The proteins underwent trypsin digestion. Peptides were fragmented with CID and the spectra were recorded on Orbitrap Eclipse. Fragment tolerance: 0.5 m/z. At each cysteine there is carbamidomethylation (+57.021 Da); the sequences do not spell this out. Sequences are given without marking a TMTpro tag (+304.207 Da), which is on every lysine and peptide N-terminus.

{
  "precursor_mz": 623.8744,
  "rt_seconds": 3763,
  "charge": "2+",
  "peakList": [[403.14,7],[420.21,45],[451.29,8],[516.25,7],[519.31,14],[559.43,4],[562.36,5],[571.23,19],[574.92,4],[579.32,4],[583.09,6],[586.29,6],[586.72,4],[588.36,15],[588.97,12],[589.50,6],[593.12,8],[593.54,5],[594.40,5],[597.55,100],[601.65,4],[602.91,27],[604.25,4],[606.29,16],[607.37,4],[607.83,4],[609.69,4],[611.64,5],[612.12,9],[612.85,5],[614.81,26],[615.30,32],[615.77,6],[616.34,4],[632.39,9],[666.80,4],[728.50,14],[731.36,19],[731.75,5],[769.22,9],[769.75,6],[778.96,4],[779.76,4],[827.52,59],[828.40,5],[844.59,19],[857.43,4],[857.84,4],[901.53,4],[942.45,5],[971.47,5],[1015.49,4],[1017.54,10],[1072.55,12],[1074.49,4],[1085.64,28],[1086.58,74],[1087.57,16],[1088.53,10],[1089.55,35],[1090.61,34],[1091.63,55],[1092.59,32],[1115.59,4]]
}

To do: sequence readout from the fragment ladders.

The precursor has m/z 623.8744 and charge 2+, which gives a neutral mass of 1245.734 Da.

Reading the y ions from the C-terminus, with water plus a proton (19.018) as the start:
y ion 403.14: +384.12 = a gap that this step does not resolve
y ion 516.25: +113.11 = L/I
y ion 728.50: +212.25 = possibly D + P, or L/I + V (order not shown)
y ion 827.52: +99.02 = V
Last y ion to MH+: 419.22 = D with the terminal +304.21

b-ion ladder, read starting at the N-terminus, from a single proton (1.007):
b1 420.21: +419.20 = D with the terminal +304.21
b2 519.31: +99.10 = V
b3 632.39: +113.08 = L/I
b4 731.36: +98.97 = V
b5 844.59: +113.23 = L/I
b6 901.53: +56.94 = G
b8 1072.55: +171.02 = possibly G + N (order not shown)
From the end of the b ladder to the whole peptide (MH+, less water): 156.18 = R

These singly charged ions give only part of the sequence: DVLVLG<gap 171.02>R. Each L may be isoleucine.

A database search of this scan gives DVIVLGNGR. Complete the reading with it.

Gap 171.02 -> NG (171.064)
Its calculated mass is 1245.737 Da, and the precursor gives 1245.734.

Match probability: 0.99
Identified fragments: 403.14: y4; 516.25: y5; 728.50: y7; 827.52: y8; 420.21: b1; 519.31: b2; 632.39: b3; 731.36: b4; 844.59: b5; 901.53: b6; 1072.55: b8; 614.81: precursor-H2O^2; 828.40: y8+i